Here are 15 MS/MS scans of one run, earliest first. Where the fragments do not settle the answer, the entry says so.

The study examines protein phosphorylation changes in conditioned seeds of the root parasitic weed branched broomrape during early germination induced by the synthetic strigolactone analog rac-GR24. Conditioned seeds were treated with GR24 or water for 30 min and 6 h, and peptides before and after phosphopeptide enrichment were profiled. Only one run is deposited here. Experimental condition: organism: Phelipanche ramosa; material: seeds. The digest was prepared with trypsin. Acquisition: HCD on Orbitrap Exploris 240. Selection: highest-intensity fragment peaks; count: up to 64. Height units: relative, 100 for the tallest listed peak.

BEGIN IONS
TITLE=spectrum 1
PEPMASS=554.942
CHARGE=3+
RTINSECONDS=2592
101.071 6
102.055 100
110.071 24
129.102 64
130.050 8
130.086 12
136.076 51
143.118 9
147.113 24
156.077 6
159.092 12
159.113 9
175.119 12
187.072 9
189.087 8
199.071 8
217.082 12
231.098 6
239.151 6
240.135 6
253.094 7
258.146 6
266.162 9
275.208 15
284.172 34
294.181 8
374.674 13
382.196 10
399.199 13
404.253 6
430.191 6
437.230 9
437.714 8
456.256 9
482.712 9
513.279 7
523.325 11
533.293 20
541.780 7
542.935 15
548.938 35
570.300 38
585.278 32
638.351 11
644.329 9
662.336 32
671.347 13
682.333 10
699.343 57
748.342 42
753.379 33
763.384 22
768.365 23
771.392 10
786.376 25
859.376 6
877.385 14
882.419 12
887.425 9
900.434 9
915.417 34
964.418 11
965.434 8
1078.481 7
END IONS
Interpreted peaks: -
Top candidate: unknown

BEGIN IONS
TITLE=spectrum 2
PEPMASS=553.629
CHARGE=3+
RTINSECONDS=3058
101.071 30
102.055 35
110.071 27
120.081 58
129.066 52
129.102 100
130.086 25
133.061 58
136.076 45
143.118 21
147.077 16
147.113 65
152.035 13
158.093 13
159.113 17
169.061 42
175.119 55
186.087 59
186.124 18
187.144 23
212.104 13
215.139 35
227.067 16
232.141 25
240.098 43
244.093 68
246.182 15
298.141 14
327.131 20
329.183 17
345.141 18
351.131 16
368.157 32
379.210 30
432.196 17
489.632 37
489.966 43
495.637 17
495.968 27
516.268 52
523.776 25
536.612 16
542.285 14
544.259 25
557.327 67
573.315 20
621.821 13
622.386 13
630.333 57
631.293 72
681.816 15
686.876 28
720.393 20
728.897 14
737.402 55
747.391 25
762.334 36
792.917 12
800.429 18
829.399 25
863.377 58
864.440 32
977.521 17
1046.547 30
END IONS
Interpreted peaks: -
Top candidate: unassigned

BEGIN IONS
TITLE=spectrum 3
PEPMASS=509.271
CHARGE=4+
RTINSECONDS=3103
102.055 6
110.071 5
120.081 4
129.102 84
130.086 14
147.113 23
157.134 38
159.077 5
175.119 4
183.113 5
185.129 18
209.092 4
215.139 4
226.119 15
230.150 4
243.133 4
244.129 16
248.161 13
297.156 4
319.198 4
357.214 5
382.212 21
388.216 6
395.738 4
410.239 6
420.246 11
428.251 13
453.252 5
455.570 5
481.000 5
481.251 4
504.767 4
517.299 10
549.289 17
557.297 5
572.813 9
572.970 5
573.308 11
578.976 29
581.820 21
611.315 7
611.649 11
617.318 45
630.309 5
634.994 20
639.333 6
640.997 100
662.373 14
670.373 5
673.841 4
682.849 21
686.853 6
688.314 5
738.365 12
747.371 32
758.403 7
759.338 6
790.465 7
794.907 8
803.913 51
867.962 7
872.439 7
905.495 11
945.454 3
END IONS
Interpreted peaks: 147.11 (y1); 248.16 (y2); 319.20 (y3); 420.25 (y4); 549.29 (y5); 662.37 (y6); 790.47 (y7); 395.74 (y7++); 905.50 (y8); 453.25 (y8++); 517.30 (y9++); 581.82 (y10++); 388.22 (y10+++); 639.33 (y11++); 682.85 (y12++); 455.57 (y12+++); 747.37 (y13++); 803.91 (y14++); 867.96 (y15++); 578.98 (y15+++); 617.32 (y16+++); 641.00 (y17+++); 481.00 (y17++++); 185.13 (b2); 428.25 (b4); 670.37 (b6); 872.44 (b8); 686.85 (b12++); 129.10 (y1-H2O); 130.09 (y1-NH3); 230.15 (y2-H2O); 572.81 (y10-H2O++); 573.31 (y10-NH3++); 673.84 (y12-H2O++); 738.37 (y13-H2O++); 794.91 (y14-H2O++); 410.24 (b4-H2O); 157.13 (a2); 504.77 (parent-H2O++++); 215.14 (int. LE-CO); 243.13 (int. LE); 244.13 (int. DK); 357.21 (int. DKL); 102.06 (imm. E); 481.25 (y17++++ isotope)
Top candidate: LADKLESDEKDKIETATK (more likely than not)

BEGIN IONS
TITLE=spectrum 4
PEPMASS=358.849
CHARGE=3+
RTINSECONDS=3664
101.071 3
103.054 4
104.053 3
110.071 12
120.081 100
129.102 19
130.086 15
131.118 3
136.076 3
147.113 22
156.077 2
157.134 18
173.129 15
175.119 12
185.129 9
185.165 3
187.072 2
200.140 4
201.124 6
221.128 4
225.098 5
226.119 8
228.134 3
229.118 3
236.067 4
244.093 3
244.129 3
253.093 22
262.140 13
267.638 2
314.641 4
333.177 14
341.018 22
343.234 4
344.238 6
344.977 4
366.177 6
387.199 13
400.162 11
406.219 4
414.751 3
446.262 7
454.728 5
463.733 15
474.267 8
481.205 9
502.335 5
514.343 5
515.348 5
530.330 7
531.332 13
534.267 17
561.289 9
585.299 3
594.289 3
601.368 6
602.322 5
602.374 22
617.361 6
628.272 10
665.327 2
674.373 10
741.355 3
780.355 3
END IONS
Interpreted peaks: 147.11 (y1); 262.14 (y2); 333.18 (y3); 446.26 (y4); 561.29 (y5); 674.37 (y6); 406.22 (y7++); 463.73 (y8++); 400.16 (b3); 628.27 (b5); 314.64 (b5++); 741.36 (b6); 129.10 (y1-H2O); 130.09 (y1-NH3); 244.13 (y2-H2O); 454.73 (y8-H2O++); 157.13 (int. LA-CO); 185.13 (int. LA); 187.07 (int. AD); 201.12 (int. ID-CO); 225.10 (int. DH-CO); 229.12 (int. ID); 253.09 (int. DH); 366.18 (int. DHI); 481.21 (int. DHID); 110.07 (imm. H); 120.08 (imm. F)
Top candidate: FDHIDLADK with an M+1 precursor (almost certain)
Monoisotopic mass: 1072.5189 Da | Bonds covered: 8 of 8

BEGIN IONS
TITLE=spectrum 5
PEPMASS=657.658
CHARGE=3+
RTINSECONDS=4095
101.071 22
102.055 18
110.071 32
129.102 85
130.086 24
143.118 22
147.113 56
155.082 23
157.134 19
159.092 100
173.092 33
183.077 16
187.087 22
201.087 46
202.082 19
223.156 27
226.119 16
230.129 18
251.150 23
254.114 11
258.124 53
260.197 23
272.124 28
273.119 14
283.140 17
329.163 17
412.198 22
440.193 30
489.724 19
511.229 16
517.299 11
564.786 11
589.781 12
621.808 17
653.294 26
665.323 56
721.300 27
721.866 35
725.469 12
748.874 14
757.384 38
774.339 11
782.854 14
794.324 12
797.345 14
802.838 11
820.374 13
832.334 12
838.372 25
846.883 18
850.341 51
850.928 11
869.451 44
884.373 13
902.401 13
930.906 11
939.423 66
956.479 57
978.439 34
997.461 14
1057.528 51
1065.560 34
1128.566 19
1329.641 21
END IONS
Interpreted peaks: -
Top candidate: not identified

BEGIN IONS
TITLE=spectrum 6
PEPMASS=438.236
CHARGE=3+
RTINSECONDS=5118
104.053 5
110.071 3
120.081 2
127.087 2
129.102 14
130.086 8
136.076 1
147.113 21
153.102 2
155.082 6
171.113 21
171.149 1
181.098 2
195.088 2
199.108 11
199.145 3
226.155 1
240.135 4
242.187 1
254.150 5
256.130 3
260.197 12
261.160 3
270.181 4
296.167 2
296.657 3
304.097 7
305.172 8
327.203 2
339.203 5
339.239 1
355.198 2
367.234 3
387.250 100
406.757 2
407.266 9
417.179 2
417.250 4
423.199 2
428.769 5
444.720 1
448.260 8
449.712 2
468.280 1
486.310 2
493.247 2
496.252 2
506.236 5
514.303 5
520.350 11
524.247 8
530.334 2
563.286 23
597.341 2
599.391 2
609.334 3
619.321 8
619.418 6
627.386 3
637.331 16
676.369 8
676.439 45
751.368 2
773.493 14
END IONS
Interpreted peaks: -
Top candidate: unknown

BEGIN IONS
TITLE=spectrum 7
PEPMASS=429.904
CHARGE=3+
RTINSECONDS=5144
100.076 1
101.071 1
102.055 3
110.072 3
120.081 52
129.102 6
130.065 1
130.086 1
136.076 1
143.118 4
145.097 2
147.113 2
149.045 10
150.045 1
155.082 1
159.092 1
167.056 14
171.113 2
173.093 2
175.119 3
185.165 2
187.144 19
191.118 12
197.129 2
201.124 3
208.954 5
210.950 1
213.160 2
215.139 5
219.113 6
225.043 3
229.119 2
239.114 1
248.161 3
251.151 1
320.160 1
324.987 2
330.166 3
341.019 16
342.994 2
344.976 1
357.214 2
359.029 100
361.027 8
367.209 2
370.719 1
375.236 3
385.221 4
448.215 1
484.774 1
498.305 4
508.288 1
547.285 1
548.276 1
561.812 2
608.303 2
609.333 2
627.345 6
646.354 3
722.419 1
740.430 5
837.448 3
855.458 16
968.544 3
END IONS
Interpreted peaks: -
Top candidate: no peptide assigned

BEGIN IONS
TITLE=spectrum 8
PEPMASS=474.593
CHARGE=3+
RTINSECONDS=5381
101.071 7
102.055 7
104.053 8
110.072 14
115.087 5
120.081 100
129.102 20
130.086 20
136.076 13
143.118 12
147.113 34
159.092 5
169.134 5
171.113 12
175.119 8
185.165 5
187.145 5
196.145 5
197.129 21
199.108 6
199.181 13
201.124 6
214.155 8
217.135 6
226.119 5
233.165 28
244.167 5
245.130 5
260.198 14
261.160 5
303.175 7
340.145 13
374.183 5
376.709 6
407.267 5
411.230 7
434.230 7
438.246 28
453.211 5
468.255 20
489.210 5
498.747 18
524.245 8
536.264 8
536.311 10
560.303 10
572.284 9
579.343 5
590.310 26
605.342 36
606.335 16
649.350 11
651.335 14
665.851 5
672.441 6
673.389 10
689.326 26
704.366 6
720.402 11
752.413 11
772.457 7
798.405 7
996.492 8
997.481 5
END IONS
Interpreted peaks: 147.11 (y1); 260.20 (y2); 407.27 (y3); 536.31 (y4); 651.34 (y5); 798.41 (y6); 590.31 (y10++); 129.10 (y1-H2O); 130.09 (y1-NH3); 438.25 (b4-NH3); 606.34 (b6-NH3); 303.18 (b6-H2O++); 752.41 (b7-H2O); 376.71 (b7-H2O++); 434.23 (b8-H2O++); 996.49 (b9-H2O); 997.48 (b9-NH3); 498.75 (b9-H2O++); 572.28 (b10-H2O++); 101.07 (a1); 214.16 (a2); 468.26 (parent-H2O+++); 143.12 (int. IG-CO); 171.11 (int. IG); 233.17 (int. FL-CO); 261.16 (int. FL); 102.06 (imm. E); 120.08 (imm. F)
Top candidate: QIGRPAFDEFLK with an M+1 precursor (almost certain)
Monoisotopic mass: 1419.7510 Da | Bonds covered: 7 of 11

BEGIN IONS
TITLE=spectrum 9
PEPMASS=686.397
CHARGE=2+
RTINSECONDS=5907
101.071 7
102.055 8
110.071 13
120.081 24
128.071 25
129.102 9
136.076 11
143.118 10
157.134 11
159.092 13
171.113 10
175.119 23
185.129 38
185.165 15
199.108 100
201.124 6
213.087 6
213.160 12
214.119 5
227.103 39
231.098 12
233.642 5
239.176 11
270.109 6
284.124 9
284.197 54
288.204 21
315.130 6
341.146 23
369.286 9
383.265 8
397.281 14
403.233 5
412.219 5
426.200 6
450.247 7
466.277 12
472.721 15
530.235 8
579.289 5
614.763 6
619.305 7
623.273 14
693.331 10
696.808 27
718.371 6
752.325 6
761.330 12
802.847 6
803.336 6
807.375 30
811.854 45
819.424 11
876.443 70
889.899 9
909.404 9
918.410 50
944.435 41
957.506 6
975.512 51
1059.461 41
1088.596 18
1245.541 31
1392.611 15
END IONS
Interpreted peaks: -
Top candidate: no peptide assigned

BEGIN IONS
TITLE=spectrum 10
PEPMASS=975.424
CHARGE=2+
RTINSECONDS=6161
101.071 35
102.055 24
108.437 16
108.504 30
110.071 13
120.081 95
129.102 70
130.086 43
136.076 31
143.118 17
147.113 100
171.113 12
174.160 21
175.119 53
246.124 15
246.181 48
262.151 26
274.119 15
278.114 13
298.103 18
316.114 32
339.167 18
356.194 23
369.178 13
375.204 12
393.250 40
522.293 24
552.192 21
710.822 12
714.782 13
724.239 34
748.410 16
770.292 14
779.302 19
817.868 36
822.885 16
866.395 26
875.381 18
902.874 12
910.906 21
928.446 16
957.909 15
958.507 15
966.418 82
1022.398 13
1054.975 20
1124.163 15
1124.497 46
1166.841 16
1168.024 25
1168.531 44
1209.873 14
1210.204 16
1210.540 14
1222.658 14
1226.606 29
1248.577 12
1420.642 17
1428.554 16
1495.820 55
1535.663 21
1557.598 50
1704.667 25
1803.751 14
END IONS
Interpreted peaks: 147.11 (y1); 246.18 (y2); 393.25 (y3); 522.29 (y4); 928.45 (y7); 1226.61 (y10); 1535.66 (y13); 817.87 (y14++); 875.38 (y15++); 910.91 (y16++); 316.11 (b3); 552.19 (b5); 724.24 (b7); 1022.40 (b10); 1428.55 (b13); 1557.60 (b14); 1704.67 (b15); 129.10 (y1-H2O); 130.09 (y1-NH3); 298.10 (b3-H2O); 102.06 (a1); 966.42 (parent-H2O++); 278.11 (int. NY); 356.19 (int. QIN); 101.07 (imm. Q); 120.08 (imm. F); 136.08 (imm. Y)
Top candidate: EADVDGDGQINYEEFVK plus a sodium ion in place of a proton (+21.982 Da), site not determined (highly likely)

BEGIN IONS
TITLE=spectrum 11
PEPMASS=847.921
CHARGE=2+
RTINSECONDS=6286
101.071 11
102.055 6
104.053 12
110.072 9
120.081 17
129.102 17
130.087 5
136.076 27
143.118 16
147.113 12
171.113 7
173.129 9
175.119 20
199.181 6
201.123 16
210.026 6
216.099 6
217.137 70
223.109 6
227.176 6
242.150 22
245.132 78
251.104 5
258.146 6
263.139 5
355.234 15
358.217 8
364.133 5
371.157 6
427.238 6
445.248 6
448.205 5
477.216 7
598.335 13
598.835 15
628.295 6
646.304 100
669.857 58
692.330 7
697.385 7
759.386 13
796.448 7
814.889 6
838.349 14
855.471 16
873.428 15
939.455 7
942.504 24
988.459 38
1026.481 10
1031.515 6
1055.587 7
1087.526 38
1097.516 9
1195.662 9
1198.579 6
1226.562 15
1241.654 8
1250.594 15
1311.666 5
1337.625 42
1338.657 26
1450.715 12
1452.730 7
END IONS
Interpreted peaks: -
Top candidate: no confident match

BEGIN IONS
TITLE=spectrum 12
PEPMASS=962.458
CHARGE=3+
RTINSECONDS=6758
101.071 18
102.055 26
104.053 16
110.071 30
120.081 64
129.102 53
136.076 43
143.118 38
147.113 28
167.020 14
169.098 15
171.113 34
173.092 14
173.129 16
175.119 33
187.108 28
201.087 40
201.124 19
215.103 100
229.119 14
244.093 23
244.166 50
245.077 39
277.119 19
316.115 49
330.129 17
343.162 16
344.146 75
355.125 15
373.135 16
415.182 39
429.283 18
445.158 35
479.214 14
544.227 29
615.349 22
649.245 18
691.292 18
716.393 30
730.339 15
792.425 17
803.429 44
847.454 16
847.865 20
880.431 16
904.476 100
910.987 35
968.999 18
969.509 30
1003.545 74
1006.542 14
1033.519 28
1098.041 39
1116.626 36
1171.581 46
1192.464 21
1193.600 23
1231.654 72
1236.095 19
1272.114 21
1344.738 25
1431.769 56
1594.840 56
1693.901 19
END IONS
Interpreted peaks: -
Top candidate: no confident match

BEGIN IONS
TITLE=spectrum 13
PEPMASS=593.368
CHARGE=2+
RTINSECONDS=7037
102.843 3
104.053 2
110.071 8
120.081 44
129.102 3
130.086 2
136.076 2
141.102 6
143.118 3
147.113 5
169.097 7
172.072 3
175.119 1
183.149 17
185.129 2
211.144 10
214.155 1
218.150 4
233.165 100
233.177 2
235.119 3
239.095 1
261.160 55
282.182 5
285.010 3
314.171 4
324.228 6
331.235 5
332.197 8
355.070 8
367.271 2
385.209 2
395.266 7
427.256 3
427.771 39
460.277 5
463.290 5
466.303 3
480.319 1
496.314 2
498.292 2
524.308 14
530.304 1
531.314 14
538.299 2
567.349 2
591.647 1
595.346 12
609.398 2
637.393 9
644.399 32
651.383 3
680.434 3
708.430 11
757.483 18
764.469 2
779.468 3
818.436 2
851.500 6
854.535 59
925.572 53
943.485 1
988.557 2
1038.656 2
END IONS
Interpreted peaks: 147.11 (y1); 218.15 (y2); 331.24 (y3); 460.28 (y4); 531.31 (y5); 644.40 (y6); 757.48 (y7); 854.54 (y8); 427.77 (y8++); 925.57 (y9); 463.29 (y9++); 1038.66 (y10); 261.16 (b2); 332.20 (b3); 129.10 (y1-H2O); 130.09 (y1-NH3); 233.17 (a2); 141.10 (int. AP-CO); 169.10 (int. AP); 183.15 (int. PL-CO); 185.13 (int. IA); 211.14 (int. PL); 282.18 (int. IAP); 314.17 (int. LAE); 324.23 (int. PLL); 385.21 (int. AELA); 395.27 (int. IAPL); 427.26 (int. LLAE); 524.31 (int. PLLAE); 637.39 (int. PLLAEL); 120.08 (imm. F)
Top candidate: FIAPLLAELAK (more likely than not)

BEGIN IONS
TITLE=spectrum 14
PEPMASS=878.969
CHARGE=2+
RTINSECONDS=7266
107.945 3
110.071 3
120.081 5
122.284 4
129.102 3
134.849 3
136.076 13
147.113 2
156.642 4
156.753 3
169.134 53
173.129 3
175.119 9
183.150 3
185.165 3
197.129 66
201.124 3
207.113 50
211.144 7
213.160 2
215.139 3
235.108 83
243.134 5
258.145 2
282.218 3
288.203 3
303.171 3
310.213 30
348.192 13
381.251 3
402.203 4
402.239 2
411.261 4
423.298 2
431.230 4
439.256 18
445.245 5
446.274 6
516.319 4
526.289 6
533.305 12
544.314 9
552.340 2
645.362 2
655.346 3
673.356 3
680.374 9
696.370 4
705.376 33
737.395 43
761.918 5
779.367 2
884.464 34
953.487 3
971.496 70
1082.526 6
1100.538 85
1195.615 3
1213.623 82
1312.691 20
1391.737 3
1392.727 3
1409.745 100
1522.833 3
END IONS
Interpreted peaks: -
Top candidate: no confident match

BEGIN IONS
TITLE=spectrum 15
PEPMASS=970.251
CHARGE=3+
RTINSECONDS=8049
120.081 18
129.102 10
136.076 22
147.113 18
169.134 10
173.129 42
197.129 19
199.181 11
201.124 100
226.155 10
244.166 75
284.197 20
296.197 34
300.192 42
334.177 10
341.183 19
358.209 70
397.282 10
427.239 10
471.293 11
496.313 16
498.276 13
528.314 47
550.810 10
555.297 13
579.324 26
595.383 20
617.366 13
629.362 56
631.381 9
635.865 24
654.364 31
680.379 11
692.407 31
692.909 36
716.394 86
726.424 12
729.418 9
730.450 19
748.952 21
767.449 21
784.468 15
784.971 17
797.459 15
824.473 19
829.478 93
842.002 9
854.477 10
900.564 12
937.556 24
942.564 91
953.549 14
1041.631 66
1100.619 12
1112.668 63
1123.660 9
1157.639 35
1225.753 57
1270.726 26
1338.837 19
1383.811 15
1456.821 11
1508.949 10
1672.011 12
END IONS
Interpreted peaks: 147.11 (y1); 244.17 (y2); 358.21 (y3); 471.29 (y4); 528.31 (y5); 629.36 (y6); 716.39 (y7); 829.48 (y8); 942.56 (y9); 1041.63 (y10); 1112.67 (y11); 1225.75 (y12); 1338.84 (y13); 1508.95 (y15); 1672.01 (y16); 201.12 (b2); 300.19 (b3); 496.31 (b5); 595.38 (b6); 726.42 (b7); 797.46 (b8); 854.48 (b9); 953.55 (b10); 1123.66 (b12); 1456.82 (b15); 129.10 (y1-H2O); 226.16 (y2-H2O); 341.18 (y3-NH3); 173.13 (a2); 169.13 (int. VP-CO); 197.13 (int. VP); 284.20 (int. LGI); 296.20 (int. VPV); 334.18 (int. GIY); 397.28 (int. GLII); 427.24 (int. PVVM); 498.28 (int. PVVMA); 555.30 (int. PVVMAG); 136.08 (imm. Y)
Top candidate: SIVPVVMAGVLGIYGLIIAVIISTGINPK with an M+1 precursor (almost certain)
Monoisotopic mass: 2906.7283 Da | Bonds covered: 25 of 28